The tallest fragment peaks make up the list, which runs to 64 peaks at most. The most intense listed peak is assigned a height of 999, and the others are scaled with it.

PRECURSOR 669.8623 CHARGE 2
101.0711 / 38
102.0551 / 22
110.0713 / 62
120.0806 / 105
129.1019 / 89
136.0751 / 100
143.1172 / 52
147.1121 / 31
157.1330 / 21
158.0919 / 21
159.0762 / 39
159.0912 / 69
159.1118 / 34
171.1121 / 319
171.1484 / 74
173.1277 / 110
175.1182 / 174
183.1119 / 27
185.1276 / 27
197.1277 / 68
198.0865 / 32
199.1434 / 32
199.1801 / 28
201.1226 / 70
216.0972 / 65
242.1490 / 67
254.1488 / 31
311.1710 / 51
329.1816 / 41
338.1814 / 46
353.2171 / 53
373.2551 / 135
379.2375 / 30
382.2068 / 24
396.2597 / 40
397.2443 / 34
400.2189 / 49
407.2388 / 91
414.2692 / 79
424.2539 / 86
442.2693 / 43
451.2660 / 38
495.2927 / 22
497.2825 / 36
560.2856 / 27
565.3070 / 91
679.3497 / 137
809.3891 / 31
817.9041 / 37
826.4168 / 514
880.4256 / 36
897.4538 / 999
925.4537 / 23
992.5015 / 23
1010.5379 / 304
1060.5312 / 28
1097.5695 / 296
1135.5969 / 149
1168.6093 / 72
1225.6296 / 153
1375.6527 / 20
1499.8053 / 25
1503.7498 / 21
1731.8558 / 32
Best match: LGASLAFNNIYR (firm)
Mods: none
Theoretical neutral mass: 1337.7092 Da
Precursor mass error: +0.6 ppm
Matched intensity: 72%
Taxon: Homo sapiens
Observed mass: 1337.710 Da
Peak identities: 120.0806 -> immonium F; 136.0751 -> immonium Y; 143.1172 -> a2; 157.1330 -> int(LA-28); 158.0919 -> y1-17; 159.0762 -> int(AS); 171.1121 -> b2; 173.1277 -> int(SL-28); 175.1182 -> y1; 183.1119 -> int(SL-18); 185.1276 -> int(LA); 198.0865 -> int(GAS-18); 201.1226 -> int(SL); 216.0972 -> int(GAS); 242.1490 -> b3; 311.1710 -> b4-18; 329.1816 -> b4; 338.1814 -> y2; 424.2539 -> b5-18; 451.2660 -> y3; 495.2927 -> b6-18; 565.3070 -> y4; 679.3497 -> y5; 809.3891 -> y6-17; 826.4168 -> y6; 880.4256 -> y7-17; 897.4538 -> y7; 1010.5379 -> y8; 1097.5695 -> y9; 1168.6093 -> y10; 1225.6296 -> y11

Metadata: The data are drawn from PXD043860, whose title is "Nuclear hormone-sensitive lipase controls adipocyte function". This sample is of Homo sapiens origin. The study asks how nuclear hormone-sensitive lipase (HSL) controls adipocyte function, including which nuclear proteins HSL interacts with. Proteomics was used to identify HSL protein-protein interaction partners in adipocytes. Proteins were subjected to digestion with trypsin. Acquisition was done on Q Exactive. Note that fragments of known charge are reported as if singly charged.